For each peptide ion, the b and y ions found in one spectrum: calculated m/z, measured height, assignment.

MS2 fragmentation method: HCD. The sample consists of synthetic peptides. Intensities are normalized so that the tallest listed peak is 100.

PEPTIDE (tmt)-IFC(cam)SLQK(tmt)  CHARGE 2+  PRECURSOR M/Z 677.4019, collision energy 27
[343.254, 100] b1+|[376.276, 40] y1+|[490.323, 29] b2+|[504.334, 23] y2+|[506.278, 2] y6++|[617.418, 11] y3+|[650.353, 13] b3+|[704.450, 19] y4+|[737.385, 9] b4+|[850.469, 8] b5+
[864.481, 16] y5+|[978.528, 9] b6+|[1011.549, 40] y6+

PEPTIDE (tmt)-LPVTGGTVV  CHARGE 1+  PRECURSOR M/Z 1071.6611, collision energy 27
[343.254, 100] b1+|[432.245, 1] y5+|[440.307, 6] b2+|[533.293, 9] y6+|[539.375, 43] b3+|[640.423, 33] b4+|[697.445, 14] b5+|[729.414, 94] y8+|[754.466, 13] b6+|[855.514, 32] b7+
[954.582, 43] b8+

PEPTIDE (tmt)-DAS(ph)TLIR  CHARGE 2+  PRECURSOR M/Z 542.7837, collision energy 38
[175.119, 100] y1+|[288.203, 11] y2+|[345.197, 19] b1+|[401.287, 4] y3+|[416.234, 8] b2+|[502.335, 9] y4+

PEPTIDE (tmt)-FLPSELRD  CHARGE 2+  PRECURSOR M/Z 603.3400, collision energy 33
[377.239, 48] b1+|[403.230, 100] y3+|[490.323, 71] b2+|[536.821, 57] b7++|[674.407, 11] b4+|[716.357, 56] y6+|[803.450, 100] b5+|[829.441, 31] y7+|[916.534, 18] b6+

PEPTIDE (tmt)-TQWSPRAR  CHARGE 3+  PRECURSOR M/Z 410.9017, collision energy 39
[175.119, 100] y1+|[246.156, 26] y2+|[250.159, 14] y4++|[331.218, 30] b1+|[450.744, 14] y7++|[459.276, 100] b2+|[493.274, 10] b6++|[499.310, 19] y4+|[586.342, 13] y5+|[645.356, 12] b3+
[732.388, 14] b4+|[772.421, 10] y6+

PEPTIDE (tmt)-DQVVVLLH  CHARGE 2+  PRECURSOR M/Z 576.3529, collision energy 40
[156.077, 100] y1+|[269.161, 16] y2+|[345.197, 7] b1+|[382.245, 2] y3+|[473.256, 17] b2+|[572.324, 39] b3+|[671.393, 54] b4+|[770.461, 49] b5+|[883.545, 17] b6+|[996.629, 2] b7+

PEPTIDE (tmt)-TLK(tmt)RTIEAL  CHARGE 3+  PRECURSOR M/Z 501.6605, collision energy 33
[132.102, 100] y1+|[203.139, 67] y2+|[331.218, 25] b1+|[401.284, 33] b3++|[530.340, 8] y7++|[586.882, 33] y8++|[650.921, 58] b7++|[686.440, 33] b8++

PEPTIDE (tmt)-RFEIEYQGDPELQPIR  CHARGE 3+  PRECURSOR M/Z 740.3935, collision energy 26
[175.119, 6] y1+|[331.695, 4] b3++|[385.256, 8] y3+|[388.237, 1] b4++|[426.751, 12] y7++|[452.758, 12] b5++|[513.314, 3] y4+|[534.290, 6] b6++|[598.319, 18] b7++|[626.398, 7] y5+
[626.830, 5] b8++|[662.382, 1] b3+|[684.343, 100] b9++|[732.870, 1] b10++|[755.441, 2] y6+|[797.391, 7] b11++|[852.494, 53] y7+|[853.933, 3] b12++|[904.509, 4] b5+|[917.962, 6] b13++
[967.521, 2] y8+|[1023.031, 2] b15++|[1024.542, 10] y9+|[1067.572, 2] b6+|[1152.601, 2] y10+|[1315.664, 2] y11+|[1367.679, 3] b9+

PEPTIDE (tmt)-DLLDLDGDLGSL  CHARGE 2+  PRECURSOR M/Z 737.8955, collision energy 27
[132.102, 12] y1+|[219.134, 31] y2+|[276.155, 16] y3+|[345.197, 2] b1+|[389.239, 8] y4+|[561.288, 2] y6+|[571.365, 21] b3+|[676.315, 2] y7+|[686.392, 34] b4+|[799.476, 29] b5+
[914.503, 20] b6+|[971.525, 7] b7+|[1086.552, 100] b8+|[1199.636, 38] b9+|[1256.657, 21] b10+|[1343.689, 2] b11+

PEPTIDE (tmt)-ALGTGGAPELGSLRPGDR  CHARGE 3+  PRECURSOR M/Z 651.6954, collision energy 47
[175.119, 100] y1+|[290.146, 3] y2+|[301.207, 85] b1+|[347.167, 4] y3+|[357.206, 3] y6++|[400.722, 1] y7++|[414.291, 35] b2+|[429.233, 5] y8++|[444.220, 67] y4+|[471.313, 31] b3+
[485.775, 12] y9++|[572.361, 17] b4+|[598.823, 10] y11++|[629.382, 28] b5+|[634.341, 1] y12++|[662.852, 1] y13++|[686.403, 80] b6+|[691.363, 2] y14++|[755.433, 1] b14++|[757.441, 39] b7+
[770.397, 3] y16++|[826.939, 2] y17++|[854.493, 2] b8+|[983.536, 5] b9+

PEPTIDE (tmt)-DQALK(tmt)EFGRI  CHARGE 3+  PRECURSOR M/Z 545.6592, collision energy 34
[132.102, 14] y1+|[288.203, 3] y2+|[311.171, 2] y5++|[345.197, 75] b1+|[473.256, 17] b2+|[489.800, 13] y6++|[492.293, 39] y4+|[507.821, 78] b5++|[544.293, 19] b3+|[572.342, 100] b6++
[581.861, 11] y8++|[621.336, 4] y5+|[645.890, 54] y9++|[657.377, 4] b4+|[674.387, 22] b8++

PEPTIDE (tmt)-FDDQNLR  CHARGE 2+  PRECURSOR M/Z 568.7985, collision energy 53
[175.119, 100] y1+|[288.203, 12] y2+|[377.239, 21] b1+|[402.246, 4] y3+|[492.266, 40] b2+|[530.305, 21] y4+|[607.292, 58] b3+|[645.331, 8] y5+|[735.351, 6] b4+|[760.358, 2] y6+
[849.394, 2] b5+